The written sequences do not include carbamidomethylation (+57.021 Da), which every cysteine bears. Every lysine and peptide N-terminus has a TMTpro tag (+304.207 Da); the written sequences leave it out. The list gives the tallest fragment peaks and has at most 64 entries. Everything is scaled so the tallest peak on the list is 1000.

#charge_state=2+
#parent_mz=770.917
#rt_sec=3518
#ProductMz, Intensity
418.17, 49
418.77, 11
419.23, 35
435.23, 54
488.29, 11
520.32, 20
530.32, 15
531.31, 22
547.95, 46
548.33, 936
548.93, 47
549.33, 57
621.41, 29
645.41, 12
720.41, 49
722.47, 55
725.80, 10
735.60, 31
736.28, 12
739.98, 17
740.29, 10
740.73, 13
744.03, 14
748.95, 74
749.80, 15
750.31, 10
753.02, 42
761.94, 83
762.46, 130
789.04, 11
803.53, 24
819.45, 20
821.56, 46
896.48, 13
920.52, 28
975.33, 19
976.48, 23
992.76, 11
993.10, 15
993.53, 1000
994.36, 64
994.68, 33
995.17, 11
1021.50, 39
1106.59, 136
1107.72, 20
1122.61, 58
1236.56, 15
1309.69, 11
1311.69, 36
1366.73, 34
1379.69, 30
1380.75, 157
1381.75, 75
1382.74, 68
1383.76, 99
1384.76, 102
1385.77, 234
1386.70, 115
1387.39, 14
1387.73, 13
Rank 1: NTTTVGDLPYR
Reliability: secure, 99%
Molecular formula: C61[13C]7H110N16[15N]2O22 | Monoisotopic mass: 1539.8218 Da | Matched intensity: 62% | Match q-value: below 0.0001 | Source protein: non-specific serine/threonine protein kinase (KY5_2389c, A0A291Q7F2) | Protein's organism: Streptomyces formicae | Precursor neutral mass: 1539.819 Da
Matched peaks: 435.23 = y3, 548.33 = y4, 720.41 = y6, 819.45 = y7, 920.52 = y8, 1021.50 = y9, 1122.61 = y10, 419.23 = b1, 621.41 = b3, 722.47 = b4, 821.56 = b5, 993.53 = b7, 1106.59 = b8, 1366.73 = b10, 418.17 = y3-NH3, 531.31 = y4-NH3, 803.53 = b5-H2O, 976.48 = b7-NH3, 761.94 = prec-H2O++, 994.36 = b7 isotope, 1107.72 = b8 isotope

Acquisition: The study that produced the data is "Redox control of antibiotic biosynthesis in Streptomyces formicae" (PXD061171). Source organism: Streptomyces formicae. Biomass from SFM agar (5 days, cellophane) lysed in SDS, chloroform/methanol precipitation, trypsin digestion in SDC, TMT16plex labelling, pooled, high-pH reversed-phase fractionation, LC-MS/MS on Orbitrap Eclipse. The sample: material: whole-cell biomass; medium: SFM agar; time: 5 days growth. Proteolytic enzyme: trypsin. Tandem mass spectra were obtained on Orbitrap Eclipse by means of CID fragmentation. Fragment m/z values are accurate only to about 0.5.